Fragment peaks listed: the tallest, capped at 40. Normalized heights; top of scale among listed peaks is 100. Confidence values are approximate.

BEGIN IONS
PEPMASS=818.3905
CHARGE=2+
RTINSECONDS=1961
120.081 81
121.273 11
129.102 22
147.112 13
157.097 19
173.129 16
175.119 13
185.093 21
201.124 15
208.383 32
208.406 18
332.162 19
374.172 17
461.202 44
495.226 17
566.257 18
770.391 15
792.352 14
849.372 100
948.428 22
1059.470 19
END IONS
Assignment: SPFEVQVGPEAGM(+31.99)QK [high]
Chemical formula: C70H110N18O25S
Calculated mass: 1634.7610 Da
Matched intensity: 74%
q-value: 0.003
Protein match: Filamin-B (FLNB, O75369)
Protein positions: 537-551
Species: Homo sapiens
Observed mass: 1634.766 Da
Assignments:
120.081	Imm-F
129.102	y1-H2O+
147.112	y1+
157.097	a2+
185.093	b2+
332.162	b3+
374.172	PFE internal
461.202	b4+
495.226	y4+
566.257	y5+
792.352	y7+
849.372	y8+
1059.470	y10-NH3+

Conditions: The sample was obtained from Homo sapiens. The proteins had been digested by trypsin. Fragment spectra were generated by HCD and measured on Q Exactive HF.